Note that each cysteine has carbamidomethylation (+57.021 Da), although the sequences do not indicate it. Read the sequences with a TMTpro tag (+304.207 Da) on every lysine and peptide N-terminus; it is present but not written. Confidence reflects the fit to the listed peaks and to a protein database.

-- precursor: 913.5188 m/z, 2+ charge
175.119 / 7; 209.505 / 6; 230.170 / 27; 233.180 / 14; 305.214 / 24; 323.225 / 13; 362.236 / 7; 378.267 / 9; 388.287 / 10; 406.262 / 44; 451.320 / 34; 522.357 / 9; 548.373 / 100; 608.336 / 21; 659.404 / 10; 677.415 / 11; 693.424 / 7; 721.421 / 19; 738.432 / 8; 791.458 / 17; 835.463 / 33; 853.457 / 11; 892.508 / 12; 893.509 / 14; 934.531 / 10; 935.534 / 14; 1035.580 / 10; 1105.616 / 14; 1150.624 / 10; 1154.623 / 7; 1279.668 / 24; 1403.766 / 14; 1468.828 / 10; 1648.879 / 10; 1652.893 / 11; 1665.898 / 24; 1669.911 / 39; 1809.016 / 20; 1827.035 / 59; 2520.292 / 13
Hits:
#1 TW[Oxidation]INVTNEPK: 90%
Modifications: oxidation on W2
Precursor mass error: -0.0 ppm
Backbone bonds with an ion: 9 of 9
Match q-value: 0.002
Source protein: Titin (TTN, A0A9F5I8Y1)
Measured neutral mass: 1825.023 Da
Residues whose order the peaks leave open: none
Peak labels:
175.119 / 7 (?); 209.505 / 6 (?); 230.170 / 27 (?); 233.180 / 14 (?); 305.214 / 24 (intact tag); 323.225 / 13 (?); 362.236 / 7 (?); 378.267 / 9 (a1); 388.287 / 10 (?); 406.262 / 44 (b1); 451.320 / 34 (y1); 522.357 / 9 (?); 548.373 / 100 (y2); 608.336 / 21 (b2); 659.404 / 10 (y3-H2O); 677.415 / 11 (y3); 693.424 / 7 (a3); 721.421 / 19 (b3); 738.432 / 8 (?); 791.458 / 17 (y4); 835.463 / 33 (b4); 853.457 / 11 (?); 892.508 / 12 (y5); 893.509 / 14 (?); 934.531 / 10 (b5); 935.534 / 14 (?); 1035.580 / 10 (b6); 1105.616 / 14 (y7); 1150.624 / 10 (?); 1154.623 / 7 (?); 1279.668 / 24 (?); 1403.766 / 14 (?); 1468.828 / 10 (?); 1648.879 / 10 (?); 1652.893 / 11 (?); 1665.898 / 24 (?); 1669.911 / 39 (?); 1809.016 / 20 (?); 1827.035 / 59 (?); 2520.292 / 13 (?)

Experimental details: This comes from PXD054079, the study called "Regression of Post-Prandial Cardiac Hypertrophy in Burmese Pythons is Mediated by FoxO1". This one is from Python bivittatus. The sample: material: heart ventricle tissue; mixed: pooled feeding timepoints (TMT multiplex). The sample was digested using trypsin. Note that the instrument was Q Exactive HF-X. Peaks come from MaxQuant's processed lists, in which most multiply charged fragments are given as 1+.